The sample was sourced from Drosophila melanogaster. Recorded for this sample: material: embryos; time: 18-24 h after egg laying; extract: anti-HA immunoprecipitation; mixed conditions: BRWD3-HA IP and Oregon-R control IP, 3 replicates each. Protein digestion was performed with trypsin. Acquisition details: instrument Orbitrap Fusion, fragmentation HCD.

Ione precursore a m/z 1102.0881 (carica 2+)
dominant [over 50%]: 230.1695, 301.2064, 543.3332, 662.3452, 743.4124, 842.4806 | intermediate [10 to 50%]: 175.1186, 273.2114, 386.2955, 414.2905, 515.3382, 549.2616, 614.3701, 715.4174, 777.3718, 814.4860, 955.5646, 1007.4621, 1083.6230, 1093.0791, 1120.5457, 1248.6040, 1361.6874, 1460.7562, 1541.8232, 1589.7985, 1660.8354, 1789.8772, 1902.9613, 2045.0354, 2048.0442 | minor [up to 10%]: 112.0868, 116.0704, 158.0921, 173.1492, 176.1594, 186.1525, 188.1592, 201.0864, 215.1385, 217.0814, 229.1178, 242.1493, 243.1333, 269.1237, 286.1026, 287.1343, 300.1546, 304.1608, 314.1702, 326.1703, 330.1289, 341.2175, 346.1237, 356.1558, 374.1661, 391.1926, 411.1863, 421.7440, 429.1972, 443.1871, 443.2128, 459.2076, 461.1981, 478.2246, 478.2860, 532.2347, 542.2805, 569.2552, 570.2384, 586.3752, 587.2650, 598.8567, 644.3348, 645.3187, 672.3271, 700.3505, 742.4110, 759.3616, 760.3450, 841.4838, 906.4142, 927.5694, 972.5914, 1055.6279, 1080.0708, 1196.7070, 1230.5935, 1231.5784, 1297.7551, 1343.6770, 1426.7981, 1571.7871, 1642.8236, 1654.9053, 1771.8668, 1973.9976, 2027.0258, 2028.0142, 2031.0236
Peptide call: (tmt)-ALEAEVLQLTEDLASSER, 99%
PTMs: a TMT 6/10/11-plex tag on the N-terminus
Monoisotopic mass: 2202.1582 Da
Precursor error: +1.5 ppm
Explained intensity: 90%
Measured neutral mass: 2202.162 Da
Identified fragments:
112.0868	imm. R-NH3
158.0921	y1-NH3
175.1186	y1
201.0864	int(EA)
215.1385	int(LT)
217.0814	int(SE)
229.1178	int(EV)
230.1695	cleaved tag
242.1493	int(LQ)
243.1333	int(LE)
273.2114	a1
287.1343	y2-NH3
300.1546	int(AEV)
301.2064	b1
304.1608	y2
314.1702	int(LEA)
330.1289	int(EAE)
341.2175	int(VLQ)
346.1237	int(TED)
374.1661	y3-NH3
386.2955	a2
391.1926	y3
414.2905	b2
429.1972	int(EAEV)
443.2128	int(LEAE)
459.2076	int(LTED)
461.1981	y4-NH3
478.2246	y4
515.3382	a3
532.2347	y5-NH3
543.3332	b3
549.2616	y5
586.3752	a4
614.3701	b4
644.3348	y6-H2O
645.3187	y6-NH3
662.3452	y6
715.4174	a5
743.4124	b5
759.3616	y7-H2O
760.3450	y7-NH3
777.3718	y7
814.4860	a6
842.4806	b6
906.4142	y8
927.5694	a7
955.5646	b7
1007.4621	y9
1055.6279	a8
1083.6230	b8
1093.0791	prec-H2O++
1120.5457	y10
1196.7070	b9
1230.5935	y11-H2O
1231.5784	y11-NH3
1248.6040	y11
1297.7551	b10
1343.6770	y12-H2O
1361.6874	y12
1426.7981	b11
1460.7562	y13
1541.8232	b12
1571.7871	y14-H2O
1589.7985	y14
1642.8236	y15-H2O
1654.9053	b13
1660.8354	y15
1771.8668	y16-H2O
1789.8772	y16
1902.9613	y17